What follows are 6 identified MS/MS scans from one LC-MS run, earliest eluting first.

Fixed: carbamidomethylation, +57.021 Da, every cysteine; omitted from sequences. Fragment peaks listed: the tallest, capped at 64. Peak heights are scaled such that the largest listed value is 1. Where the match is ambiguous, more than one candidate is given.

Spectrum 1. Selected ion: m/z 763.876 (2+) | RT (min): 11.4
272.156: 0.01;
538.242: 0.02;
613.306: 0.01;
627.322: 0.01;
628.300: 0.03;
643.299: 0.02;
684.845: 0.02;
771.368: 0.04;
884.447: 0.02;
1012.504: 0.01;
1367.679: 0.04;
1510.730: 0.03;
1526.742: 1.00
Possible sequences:
1. SALQDQLSANQHSK, probable
What each peak is: 272.156 b3; 613.306 y5; 628.300 y11(2+); 643.299 b6; 684.845 y12(2+); 771.368 y7; 884.447 y8; 1012.504 y9; 1526.742 precursor

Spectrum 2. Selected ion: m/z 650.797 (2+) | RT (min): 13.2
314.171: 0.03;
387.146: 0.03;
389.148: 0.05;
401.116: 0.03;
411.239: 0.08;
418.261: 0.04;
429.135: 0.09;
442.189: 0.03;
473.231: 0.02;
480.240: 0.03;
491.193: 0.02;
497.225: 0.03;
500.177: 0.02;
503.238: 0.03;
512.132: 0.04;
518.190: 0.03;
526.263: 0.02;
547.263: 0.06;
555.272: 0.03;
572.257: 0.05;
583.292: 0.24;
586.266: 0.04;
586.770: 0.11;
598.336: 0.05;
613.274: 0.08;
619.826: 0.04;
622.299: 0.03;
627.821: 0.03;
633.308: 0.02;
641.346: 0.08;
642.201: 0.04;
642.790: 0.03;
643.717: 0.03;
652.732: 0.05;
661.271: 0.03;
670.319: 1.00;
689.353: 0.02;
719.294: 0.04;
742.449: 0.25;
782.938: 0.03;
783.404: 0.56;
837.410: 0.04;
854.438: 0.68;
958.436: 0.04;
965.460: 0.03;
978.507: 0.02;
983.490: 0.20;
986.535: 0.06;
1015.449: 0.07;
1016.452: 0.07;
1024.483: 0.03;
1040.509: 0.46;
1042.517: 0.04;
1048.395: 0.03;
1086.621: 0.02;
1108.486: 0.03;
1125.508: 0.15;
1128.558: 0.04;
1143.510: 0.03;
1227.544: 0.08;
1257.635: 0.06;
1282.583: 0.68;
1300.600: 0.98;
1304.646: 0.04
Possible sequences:
1. EMGEALSGDVHR, confident
What each peak is: 314.171 EAL internal; 389.148 MGEA internal; 411.239 y3; 429.135 b4-H2O; 500.177 b5-H2O; 518.190 b5; 526.263 y4; 583.292 y5; 586.266 y11(2+); 613.274 b6-H2O; 670.319 y6; 783.404 y7; 837.410 y8-NH3; 854.438 y8; 965.460 y9-H2O; 983.490 y9; 1040.509 y10; 1108.486 b11-H2O

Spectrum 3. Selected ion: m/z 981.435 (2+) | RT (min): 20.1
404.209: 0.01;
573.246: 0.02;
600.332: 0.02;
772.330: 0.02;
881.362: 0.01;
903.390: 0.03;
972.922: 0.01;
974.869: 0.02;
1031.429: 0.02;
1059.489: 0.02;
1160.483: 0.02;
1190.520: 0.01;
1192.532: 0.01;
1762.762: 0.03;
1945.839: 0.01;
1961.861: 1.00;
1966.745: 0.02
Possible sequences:
1. SIGEGEAQMQESDPVAEGK, probable
What each peak is: 404.209 y4; 573.246 b6; 600.332 y6; 772.330 b8; 881.362 y17(2+); 903.390 b9; 972.922 precursor-NH3(2+); 1031.429 b10; 1059.489 y10; 1160.483 b11; 1190.520 y11; 1961.861 precursor

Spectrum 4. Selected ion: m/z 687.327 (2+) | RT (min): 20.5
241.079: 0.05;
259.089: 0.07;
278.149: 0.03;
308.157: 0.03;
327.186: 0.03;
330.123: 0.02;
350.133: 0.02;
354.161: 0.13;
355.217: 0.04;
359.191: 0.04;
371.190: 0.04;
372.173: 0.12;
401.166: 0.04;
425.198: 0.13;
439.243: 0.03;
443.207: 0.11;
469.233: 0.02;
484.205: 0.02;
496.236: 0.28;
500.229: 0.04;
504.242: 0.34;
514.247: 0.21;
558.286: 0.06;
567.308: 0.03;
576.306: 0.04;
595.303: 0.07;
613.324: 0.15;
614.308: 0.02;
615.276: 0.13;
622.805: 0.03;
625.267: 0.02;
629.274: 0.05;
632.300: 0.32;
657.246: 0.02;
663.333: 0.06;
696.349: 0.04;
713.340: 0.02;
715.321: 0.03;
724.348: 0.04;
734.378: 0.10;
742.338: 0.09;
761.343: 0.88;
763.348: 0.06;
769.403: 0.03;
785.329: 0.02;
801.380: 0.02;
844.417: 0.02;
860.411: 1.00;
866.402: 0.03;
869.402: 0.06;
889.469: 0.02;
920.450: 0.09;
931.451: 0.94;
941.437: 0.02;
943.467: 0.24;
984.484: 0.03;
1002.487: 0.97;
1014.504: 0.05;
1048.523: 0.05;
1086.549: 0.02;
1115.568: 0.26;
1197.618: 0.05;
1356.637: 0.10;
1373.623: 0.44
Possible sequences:
1. EEIAAVEQPEMK, confident
What each peak is: 241.079 b2-H2O; 259.089 b2; 278.149 y2; 354.161 b3-H2O; 371.190 AAVE internal; 372.173 b3; 425.198 b4-H2O; 443.207 b4; 496.236 b5-H2O; 504.242 y4; 514.247 b5; 558.286 y10(2+); 595.303 b6-H2O; 613.324 b6; 615.276 y5-NH3; 622.805 y11(2+); 632.300 y5; 724.348 b7-H2O; 761.343 y6; 860.411 y7; 931.451 y8; 984.484 y9-H2O; 1002.487 y9; 1115.568 y10

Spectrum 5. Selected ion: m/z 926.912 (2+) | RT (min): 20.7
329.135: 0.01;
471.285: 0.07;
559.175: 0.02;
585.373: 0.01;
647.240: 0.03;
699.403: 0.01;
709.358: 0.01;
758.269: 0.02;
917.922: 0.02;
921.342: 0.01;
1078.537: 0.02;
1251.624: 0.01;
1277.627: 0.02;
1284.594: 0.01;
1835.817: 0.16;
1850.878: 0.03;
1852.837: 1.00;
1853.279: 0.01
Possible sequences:
1. QCTGEAQYTDDIPVQK, probable
What each peak is: 471.285 y4; 559.175 b5-NH3; 647.240 b6; 699.403 y6; 758.269 b7-NH3; 917.922 precursor-H2O(2+); 921.342 b8-NH3; 1078.537 y9; 1277.627 y11

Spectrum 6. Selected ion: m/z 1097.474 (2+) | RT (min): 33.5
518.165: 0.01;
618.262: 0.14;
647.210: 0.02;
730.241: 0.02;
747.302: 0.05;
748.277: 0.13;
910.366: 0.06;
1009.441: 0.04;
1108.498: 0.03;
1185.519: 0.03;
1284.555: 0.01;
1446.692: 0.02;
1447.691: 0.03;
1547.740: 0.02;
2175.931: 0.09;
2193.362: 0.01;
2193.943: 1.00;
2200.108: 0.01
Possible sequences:
1. DGDETETPLQVVYEPADCR, probable
What each peak is: 518.165 b5; 618.262 y5; 647.210 b6; 730.241 b7-H2O; 747.302 y6; 910.366 y7; 1009.441 y8; 1108.498 y9; 1185.519 b11; 1446.692 y12; 1447.691 y12+i; 1547.740 y13; 2193.943 precursor

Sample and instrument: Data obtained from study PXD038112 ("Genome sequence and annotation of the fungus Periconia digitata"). Species sampled: Periconia digitata. The protein sample was treated with trypsin for digestion. The measurements were made on timsTOF Pro.